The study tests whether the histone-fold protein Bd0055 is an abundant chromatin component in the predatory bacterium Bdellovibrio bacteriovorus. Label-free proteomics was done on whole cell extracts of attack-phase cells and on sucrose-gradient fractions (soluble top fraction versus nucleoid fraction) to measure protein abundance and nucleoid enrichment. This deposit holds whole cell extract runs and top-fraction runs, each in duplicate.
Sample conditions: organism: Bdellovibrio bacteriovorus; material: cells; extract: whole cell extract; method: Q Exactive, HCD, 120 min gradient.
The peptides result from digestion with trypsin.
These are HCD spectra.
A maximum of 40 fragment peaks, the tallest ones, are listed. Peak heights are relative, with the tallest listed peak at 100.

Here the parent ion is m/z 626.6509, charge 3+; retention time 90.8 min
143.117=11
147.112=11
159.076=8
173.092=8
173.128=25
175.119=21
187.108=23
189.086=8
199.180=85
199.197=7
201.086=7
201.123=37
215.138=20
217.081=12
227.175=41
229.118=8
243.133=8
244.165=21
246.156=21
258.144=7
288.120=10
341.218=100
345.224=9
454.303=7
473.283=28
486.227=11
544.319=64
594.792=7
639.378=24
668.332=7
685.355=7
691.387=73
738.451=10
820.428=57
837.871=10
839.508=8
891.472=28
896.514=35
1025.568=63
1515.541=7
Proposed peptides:
#1 GK(cm)NQLTGETAEFAQVAR | likely, 70%
Measured neutral mass: 1876.931 Da
Peak labels: 691.387 y6, 544.319 y5, 820.428 y7, 891.472 y8, 473.283 y4, 175.119 y1, 246.156 y2, 486.227 b4, 288.120 int TGE, 345.224 y3